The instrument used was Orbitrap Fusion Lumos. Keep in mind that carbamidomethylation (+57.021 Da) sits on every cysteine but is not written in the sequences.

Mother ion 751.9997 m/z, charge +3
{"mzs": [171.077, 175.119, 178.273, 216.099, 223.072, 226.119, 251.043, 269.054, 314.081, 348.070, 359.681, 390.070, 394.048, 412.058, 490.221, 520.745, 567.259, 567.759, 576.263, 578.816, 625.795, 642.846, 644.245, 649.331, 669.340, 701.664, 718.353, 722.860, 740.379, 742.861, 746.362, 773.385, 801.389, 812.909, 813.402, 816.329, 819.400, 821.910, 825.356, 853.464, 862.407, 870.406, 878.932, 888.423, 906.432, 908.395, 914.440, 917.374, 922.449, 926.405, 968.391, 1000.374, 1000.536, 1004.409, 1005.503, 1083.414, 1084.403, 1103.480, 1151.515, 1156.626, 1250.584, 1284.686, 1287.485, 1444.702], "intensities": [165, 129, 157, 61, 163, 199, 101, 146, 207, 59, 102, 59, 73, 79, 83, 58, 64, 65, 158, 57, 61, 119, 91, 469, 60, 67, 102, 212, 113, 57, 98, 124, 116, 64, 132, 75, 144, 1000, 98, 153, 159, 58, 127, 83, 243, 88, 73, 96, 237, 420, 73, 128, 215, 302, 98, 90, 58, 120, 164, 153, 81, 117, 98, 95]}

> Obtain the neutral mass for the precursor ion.
2252.977 Da, where the mass equals 3 times (m/z − 1.00728).

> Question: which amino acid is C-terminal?
Arginine, i.e. R.

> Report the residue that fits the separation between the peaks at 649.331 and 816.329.
The gap equals 166.998 and corresponds to serine (S) with phosphorylation, which has a residue mass of 166.998.

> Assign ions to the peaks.
175.119 is y(1) +R; 226.119 is y(3)++ +FE; 649.331 is y(5) +PT; 816.329 is y(6) +S(+79.97); 917.374 is y(7) +T; 1004.409 is y(8) +S; 1103.480 is y(9) +V; 825.356 is b(7); 926.405 is b(8) +T; 1151.515 is b(10) +PQ; 576.263 is b(10)++; 1250.584 is b(11) +V; 625.795 is b(11)++; 718.353 is y(6)-H3PO4; 359.681 is y(6)-H3PO4++; 819.400 is y(7)-H3PO4; 906.432 is y(8)-H3PO4; 1005.503 is y(9)-H3PO4; 862.407 is b(8)-CH4SO; 908.395 is b(8)-H2O; 567.259 is b(10)-H2O++; 567.759 is b(10)-H2O++ M+1

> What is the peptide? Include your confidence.
M(+15.99)TDPHLNTPQVSTS(+79.97)PTFER
Certainty: almost certain